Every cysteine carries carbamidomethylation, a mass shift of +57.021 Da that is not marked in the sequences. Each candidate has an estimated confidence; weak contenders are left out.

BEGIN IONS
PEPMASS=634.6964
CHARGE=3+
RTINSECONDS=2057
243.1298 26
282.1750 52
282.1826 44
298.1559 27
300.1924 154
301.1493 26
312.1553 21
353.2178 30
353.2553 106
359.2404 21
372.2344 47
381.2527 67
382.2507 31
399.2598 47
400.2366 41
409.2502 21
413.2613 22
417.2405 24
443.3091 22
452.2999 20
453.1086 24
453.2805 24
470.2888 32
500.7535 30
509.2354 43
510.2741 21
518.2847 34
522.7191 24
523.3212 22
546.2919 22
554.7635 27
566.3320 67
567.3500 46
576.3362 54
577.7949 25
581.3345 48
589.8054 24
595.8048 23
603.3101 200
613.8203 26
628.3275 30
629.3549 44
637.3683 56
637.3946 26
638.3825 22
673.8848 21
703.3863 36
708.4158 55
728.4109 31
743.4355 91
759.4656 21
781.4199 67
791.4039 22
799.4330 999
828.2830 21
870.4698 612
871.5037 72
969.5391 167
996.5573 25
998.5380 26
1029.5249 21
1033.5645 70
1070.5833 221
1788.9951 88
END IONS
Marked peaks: 312.1553 -> b3-H2O, 566.3320 -> y5, 581.3345 -> y11 2+, 637.3683 -> y6, 673.8848 -> y13 2+, 708.4158 -> y7, 1033.5645 -> y10, 1788.9951 -> y17
Top candidate: ISELLNAKPDIAAPPQPK - 90%
Modified residues: none
Molecular formula: C86H144N22O26
Mass error: +2.7 ppm
Matched intensity: 9%
Cleavages seen: 7 of 17
Species: Caulobacter vibrioides
Measured neutral mass: 1901.067 Da

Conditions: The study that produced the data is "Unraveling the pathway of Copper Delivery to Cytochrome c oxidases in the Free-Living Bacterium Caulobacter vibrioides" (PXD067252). Biological source: Caulobacter vibrioides NA1000. Sample details: strain: NA1000; material: whole cells. Digested with trypsin. Instrument = timsTOF Pro.